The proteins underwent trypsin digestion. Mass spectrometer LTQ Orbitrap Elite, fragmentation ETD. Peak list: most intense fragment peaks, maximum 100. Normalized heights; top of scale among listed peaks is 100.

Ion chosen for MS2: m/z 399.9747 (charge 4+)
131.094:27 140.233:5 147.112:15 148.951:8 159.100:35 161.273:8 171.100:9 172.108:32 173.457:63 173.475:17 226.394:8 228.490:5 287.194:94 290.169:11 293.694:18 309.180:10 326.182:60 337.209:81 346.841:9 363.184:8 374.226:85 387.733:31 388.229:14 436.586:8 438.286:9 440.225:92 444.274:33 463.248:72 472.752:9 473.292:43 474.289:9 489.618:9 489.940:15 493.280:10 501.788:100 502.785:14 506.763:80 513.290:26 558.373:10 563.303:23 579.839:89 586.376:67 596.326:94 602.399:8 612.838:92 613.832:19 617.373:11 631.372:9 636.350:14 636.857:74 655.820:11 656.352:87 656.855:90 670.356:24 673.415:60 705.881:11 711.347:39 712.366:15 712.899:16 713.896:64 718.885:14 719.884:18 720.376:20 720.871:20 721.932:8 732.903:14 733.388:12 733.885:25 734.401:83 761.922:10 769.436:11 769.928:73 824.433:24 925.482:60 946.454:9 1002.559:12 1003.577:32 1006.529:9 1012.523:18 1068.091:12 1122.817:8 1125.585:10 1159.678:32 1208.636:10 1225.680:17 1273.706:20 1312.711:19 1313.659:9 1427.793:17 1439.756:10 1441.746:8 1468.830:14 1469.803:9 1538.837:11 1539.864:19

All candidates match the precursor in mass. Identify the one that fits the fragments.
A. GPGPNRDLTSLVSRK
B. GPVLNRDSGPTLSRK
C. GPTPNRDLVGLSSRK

Answer: A

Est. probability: 99%
Annotation: [(501.788, "z9++"), (287.194, "z2"), (596.326, "c6"), (612.838, "c12++"), (440.225, "c5"), (656.855, "c13++ isotope"), (579.839, "z10++"), (656.352, "c13++"), (374.226, "z3"), (734.401, "c14++"), (337.209, "z6++"), (506.763, "c10++"), (636.857, "z11++"), (463.248, "c9++"), (586.376, "z5"), (713.896, "z13++"), (673.415, "z6"), (326.182, "c4"), (925.482, "c9"), (473.292, "z4"), (711.347, "c7"), (444.274, "z8++"), (1159.678, "z10+H"), (1003.577, "z9+H"), (172.108, "c2"), (387.733, "z7++"), (131.094, "z1"), (824.433, "c8"), (563.303, "c11++"), (1539.864, "y14"), (293.694, "z5++"), (1012.523, "c10"), (1427.793, "z13+H"), (489.940, "c14+++"), (147.112, "y1"), (1002.559, "z9"), (1125.585, "c11"), (171.100, "c2-H"), (602.399, "y5")]